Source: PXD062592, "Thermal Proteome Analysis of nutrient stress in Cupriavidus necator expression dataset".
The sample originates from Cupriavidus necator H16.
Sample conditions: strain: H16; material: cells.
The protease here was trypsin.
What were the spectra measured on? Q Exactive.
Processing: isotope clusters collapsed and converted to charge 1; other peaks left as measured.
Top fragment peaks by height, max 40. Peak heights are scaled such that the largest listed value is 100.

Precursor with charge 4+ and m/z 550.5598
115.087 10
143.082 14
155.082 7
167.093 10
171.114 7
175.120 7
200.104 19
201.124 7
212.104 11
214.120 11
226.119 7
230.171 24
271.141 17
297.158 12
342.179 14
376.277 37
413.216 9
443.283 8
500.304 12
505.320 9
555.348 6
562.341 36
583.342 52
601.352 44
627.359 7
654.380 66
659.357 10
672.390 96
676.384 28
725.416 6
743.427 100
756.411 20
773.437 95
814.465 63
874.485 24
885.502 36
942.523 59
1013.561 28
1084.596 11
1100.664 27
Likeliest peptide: [TMT6plex]-AAAGTAAAAGAAAAVTPNGEK[TMT6plex]
Estimated confidence: very high, 99%
Other possibilities: none found
Modified residues: a TMT 6/10/11-plex tag on the N-terminus and a TMT 6/10/11-plex tag on K21
Molecular formula: C88[13C]8H161N25[15N]2O31
Residues whose order the peaks leave open: A1-A3, A13-V15
Fragment annotation: 115.087 internal-AA-CO; 143.082 internal-AA; 171.114 internal-AV; 200.104 internal-AAG; 201.124 internal-VT; 212.104 internal-PN; 214.120 internal-AAA; 230.171 cleaved tag; 271.141 internal-AAAG; 376.277 y1; 443.283 b3; 500.304 b4; 505.320 y2; 562.341 y3; 583.342 b5-H2O; 601.352 b5; 654.380 b6-H2O; 659.357 y4-NH3; 672.390 b6; 676.384 y4; 725.416 b7-H2O; 743.427 b7; 756.411 y5-NH3; 773.437 y5; 814.465 b8; 874.485 y6; 885.502 b9; 942.523 b10; 1013.561 b11; 1084.596 b12